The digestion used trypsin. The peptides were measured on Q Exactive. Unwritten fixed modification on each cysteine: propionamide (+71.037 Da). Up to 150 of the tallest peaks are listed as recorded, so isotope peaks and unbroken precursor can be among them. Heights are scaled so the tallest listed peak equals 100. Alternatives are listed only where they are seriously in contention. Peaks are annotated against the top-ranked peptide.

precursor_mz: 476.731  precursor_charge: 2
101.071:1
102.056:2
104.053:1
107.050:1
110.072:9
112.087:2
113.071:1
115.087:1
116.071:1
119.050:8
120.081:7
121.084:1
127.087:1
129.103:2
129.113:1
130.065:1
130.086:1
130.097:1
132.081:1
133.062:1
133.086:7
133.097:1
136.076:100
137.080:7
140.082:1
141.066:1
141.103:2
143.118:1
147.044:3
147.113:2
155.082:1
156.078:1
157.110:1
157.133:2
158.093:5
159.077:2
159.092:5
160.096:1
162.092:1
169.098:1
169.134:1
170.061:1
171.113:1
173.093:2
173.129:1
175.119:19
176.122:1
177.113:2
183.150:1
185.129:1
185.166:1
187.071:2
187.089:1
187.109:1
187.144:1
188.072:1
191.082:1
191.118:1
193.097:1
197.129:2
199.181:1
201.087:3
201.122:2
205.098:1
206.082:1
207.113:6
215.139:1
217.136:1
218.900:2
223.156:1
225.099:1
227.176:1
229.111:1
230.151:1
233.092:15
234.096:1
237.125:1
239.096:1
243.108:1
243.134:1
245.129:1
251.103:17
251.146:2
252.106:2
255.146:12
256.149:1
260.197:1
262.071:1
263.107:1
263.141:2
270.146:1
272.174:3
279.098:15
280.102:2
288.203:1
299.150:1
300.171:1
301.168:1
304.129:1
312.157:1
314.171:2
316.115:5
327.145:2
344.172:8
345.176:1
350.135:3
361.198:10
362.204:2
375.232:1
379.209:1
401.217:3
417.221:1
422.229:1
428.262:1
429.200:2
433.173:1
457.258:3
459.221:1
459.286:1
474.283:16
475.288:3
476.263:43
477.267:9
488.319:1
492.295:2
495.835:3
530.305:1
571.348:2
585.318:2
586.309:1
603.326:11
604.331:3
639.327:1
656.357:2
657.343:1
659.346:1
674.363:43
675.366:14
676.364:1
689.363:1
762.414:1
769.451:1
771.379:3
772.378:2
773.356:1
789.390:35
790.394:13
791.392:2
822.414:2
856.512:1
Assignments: imm(Y) (136.076) | y5+ (674.363) | y6+ (789.390) | y1+ (175.119) | a2+ (251.103) | y3+ (474.283) | b2+ (279.098) | y5+ isotope (675.366) | y6+ isotope (790.394) | y4+ (603.326) | y2+ (361.198) | y2-NH3+ (344.172) | imm(Y) isotope (137.080) | imm(W) (159.092) | y1-NH3+ (158.093) | int(DAE) (316.115) | y3+ isotope (475.288) | int(LW-CO) (272.174) | y6-H2O+ (771.379) | y4+ isotope (604.331) | int(AE) (201.087) | y3-NH3+ (457.258) | b3+ (350.135) | y4-H2O+ (585.318) | y6+ 2nd isotope (791.392) | int(DA) (187.071) | b2+ isotope (280.102) | y6-H2O+ isotope (772.378) | int(AE-CO) (173.093) | imm(E) (102.056) | a2+ isotope (252.106) | imm(R-NH3) (112.087) | y2+ isotope (362.204) | int(DA-CO) (159.077) | int(AEL) (314.171) | int(DAEL) (429.200) | y5-H2O+ (656.357) | y5+ 2nd isotope (676.364) | int(LW) (300.171) | int(EL-CO) (215.139) | y5-NH3+ (657.343) | y2-NH3+ isotope (345.176) | int(EL) (243.134) | imm(W) isotope (160.096) | y1+ isotope (176.122) | y1-H2O+ (157.110) | imm(R) (129.113)
Call: YDAELWR 0.99
Modified residues: none
Chemical formula: C44H61N11O13
Bond coverage: 6 of 6
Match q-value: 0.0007
Neutral mass: 951.447 Da
Cleavage: one end was not made by the enzyme
Order not shown by the fragments: none